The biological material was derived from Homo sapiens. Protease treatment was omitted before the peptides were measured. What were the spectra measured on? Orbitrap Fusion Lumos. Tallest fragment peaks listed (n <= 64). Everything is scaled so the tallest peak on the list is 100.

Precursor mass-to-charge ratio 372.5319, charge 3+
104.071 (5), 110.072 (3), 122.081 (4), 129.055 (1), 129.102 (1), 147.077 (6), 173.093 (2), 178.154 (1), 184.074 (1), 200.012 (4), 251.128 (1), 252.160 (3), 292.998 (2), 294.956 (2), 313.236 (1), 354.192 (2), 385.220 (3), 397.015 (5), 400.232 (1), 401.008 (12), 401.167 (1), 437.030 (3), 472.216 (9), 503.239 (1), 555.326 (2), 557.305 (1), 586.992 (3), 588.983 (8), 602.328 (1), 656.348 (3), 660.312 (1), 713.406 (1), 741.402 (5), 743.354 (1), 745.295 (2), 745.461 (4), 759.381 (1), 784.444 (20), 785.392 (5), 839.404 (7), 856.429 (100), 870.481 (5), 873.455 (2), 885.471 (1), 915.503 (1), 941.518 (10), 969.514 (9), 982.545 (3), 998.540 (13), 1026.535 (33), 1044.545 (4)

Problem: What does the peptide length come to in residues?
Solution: Residues: 10.

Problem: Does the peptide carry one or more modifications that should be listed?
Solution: Negative.

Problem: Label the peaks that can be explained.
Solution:
b7 856.429
b9 1026.535
a9 998.540
a8 941.518
b4 472.216
b8 969.514
b7-NH3 839.404
y2 147.077
b6 741.402
y9 1044.545
internal RDL 385.220
a2 173.093
a6 713.406
y8 915.503

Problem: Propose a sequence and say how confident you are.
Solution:
- AERDLRDIGA, 95%